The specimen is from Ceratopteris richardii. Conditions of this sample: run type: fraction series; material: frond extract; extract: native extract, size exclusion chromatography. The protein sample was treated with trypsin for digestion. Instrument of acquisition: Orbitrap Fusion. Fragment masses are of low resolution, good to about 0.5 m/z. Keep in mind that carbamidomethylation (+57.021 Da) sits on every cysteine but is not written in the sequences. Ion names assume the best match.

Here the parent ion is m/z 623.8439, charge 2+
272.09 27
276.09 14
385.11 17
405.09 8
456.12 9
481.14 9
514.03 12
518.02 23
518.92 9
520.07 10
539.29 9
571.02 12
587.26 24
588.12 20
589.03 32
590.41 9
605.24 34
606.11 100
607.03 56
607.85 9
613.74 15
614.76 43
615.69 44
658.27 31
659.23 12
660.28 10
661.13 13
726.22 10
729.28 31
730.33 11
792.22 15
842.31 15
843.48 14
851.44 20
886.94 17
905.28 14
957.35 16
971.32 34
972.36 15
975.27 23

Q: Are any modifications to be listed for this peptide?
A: The answer is no.

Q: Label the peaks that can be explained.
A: y2 +PR (272.09), y3 +I (385.11), y5 +TT (587.26), y6 +A (658.27), y7 +A (729.28), y8 +L (842.31), y9 +E (971.32), b2 +FQ (276.09), b3 +E (405.09), b4 +L (518.02), b5 +A (589.03), b9 (975.27), b5-H2O (571.02), b9-H2O (957.35), prec-H2O++ (614.76), prec-NH3++ (615.69), b4 iso1 (518.92), y6 iso1 (659.23), y7 iso1 (730.33), y9 iso1 (972.36)

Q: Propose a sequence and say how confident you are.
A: FQELAATTIPR
Match probability: 0.99
Could also be: none

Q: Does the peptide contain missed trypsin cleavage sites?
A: No, none.

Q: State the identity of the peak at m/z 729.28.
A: The peak at m/z 729.28 is y7: the last 7 residues (AATTIPR), charge 1+.

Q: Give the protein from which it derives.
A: Galactose oxidase (KP509_20G073300, A0A8T2SGC3), residues 383 to 393.